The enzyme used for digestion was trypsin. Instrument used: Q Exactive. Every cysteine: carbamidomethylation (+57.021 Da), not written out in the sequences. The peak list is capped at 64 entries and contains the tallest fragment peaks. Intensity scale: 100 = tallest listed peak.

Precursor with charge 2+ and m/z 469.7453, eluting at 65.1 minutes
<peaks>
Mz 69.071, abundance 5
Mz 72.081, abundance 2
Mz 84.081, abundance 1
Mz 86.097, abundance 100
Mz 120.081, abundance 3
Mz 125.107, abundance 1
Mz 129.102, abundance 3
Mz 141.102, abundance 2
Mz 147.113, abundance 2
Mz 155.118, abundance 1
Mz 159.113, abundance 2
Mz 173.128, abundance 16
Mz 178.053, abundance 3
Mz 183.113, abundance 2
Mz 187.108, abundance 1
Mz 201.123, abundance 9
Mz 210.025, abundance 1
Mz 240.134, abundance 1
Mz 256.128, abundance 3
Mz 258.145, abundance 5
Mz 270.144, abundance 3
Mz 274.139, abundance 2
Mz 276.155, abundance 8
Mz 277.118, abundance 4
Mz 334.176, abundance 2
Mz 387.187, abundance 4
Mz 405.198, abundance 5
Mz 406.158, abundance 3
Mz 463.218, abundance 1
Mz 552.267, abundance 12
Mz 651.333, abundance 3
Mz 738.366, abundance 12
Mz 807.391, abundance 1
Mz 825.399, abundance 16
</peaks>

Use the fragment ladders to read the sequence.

The precursor m/z of 469.7453 at charge 2+ translates to a neutral mass of 937.476 Da.

Reading from the C-terminal end, the y series starts at water plus a proton (19.018):
y1 147.113: +128.095 = K
y2 276.155: +129.042 = E
y3 405.198: +129.043 = E
y4 552.267: +147.069 = F
y5 651.333: +99.066 = V
y6 738.366: +87.033 = S
y7 825.399: +87.033 = S
The whole peptide (MH+) lies 113.08 above the last y ion, matching L/I

So the match is ISSVFEEK, and its mass works out to 937.476 Da. The ladders do not distinguish L from I.

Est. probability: 99%
Fragment matches: imm. V 72.081, imm. K-17 84.081, imm. L/I 86.097, imm. F 120.081, y1-18 129.102, y1 147.113, int(SV-28) 159.113, a2 173.128, b2-18 183.113, int(SV) 187.108, b2 201.123, int(SSV-18) 256.128, y2-18 258.145, b3-18 270.144, int(SSV) 274.139, y2 276.155, int(FE) 277.118, int(SVF) 334.176, y3-18 387.187, y3 405.198, int(FEE) 406.158, int(SVFE) 463.218, y4 552.267, y5 651.333, y6 738.366, y7-18 807.391, y7 825.399